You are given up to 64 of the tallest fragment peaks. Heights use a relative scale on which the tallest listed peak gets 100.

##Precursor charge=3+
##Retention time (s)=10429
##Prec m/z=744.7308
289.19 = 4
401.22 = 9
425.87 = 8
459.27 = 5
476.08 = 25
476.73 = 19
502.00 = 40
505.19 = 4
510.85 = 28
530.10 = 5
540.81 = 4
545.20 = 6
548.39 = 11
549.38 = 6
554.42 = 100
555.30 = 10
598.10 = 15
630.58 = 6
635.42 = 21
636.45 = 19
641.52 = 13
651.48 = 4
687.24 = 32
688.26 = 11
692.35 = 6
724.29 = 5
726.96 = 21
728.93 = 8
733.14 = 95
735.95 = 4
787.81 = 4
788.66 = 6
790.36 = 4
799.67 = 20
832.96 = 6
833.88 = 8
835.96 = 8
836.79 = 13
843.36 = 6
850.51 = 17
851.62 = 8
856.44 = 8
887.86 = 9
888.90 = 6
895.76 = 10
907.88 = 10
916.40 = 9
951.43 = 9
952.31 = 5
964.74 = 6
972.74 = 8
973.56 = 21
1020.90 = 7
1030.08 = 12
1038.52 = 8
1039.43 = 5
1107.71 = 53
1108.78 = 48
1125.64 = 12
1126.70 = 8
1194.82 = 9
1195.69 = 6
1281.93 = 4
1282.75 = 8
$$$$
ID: [TMT6plex]-SALADYTSSPDFLSFLLR [very strong, 99%]
Molecular formula: C100[13C]4H159N22[15N]O31 | Error: +1.3 ppm | Explained intensity: 43% | Bonds covered: 8 of 17 | Protein match: ORC1/DEAH AAA+ ATPase domain-containing protein (PAPYR_6595, A0ABQ8UJA0) | Taxon: Paratrimastix pyriformis | Neutral mass: 2231.171 Da | Order not fixed by the main ion series: S1-D5, P10-L13, L16-R18
Explained peaks: 289.19 a1 | 401.22 y3 | 548.39 y4 | 554.42 y9^2 or b4-H2O | 598.10 y10^2 | 635.42 y5 | 641.52 y11^2 | 687.24 b5 | 688.26 b5 M+1 | 799.67 b13^2 | 833.88 b14-H2O^2 | 850.51 b6 | 851.62 b6 M+1 | 916.40 b15^2 | 951.43 b7 | 952.31 b7 M+1 | 1038.52 b8 | 1039.43 b8 M+1 | 1107.71 y9 | 1125.64 b9 | 1126.70 b9 M+1 | 1194.82 y10 | 1195.69 y10 M+1

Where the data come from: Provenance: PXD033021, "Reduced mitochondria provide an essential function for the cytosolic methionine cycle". Organism: Paratrimastix pyriformis. Sample conditions: material: cells; tmt channels: differential centrifugation subcellular fractions (LOPIT). The protein sample was treated with trypsin for digestion. Instrument used: Orbitrap Fusion. Fragmentation used: CID. Low-resolution MS/MS; allow 0.5 m/z on fragment masses.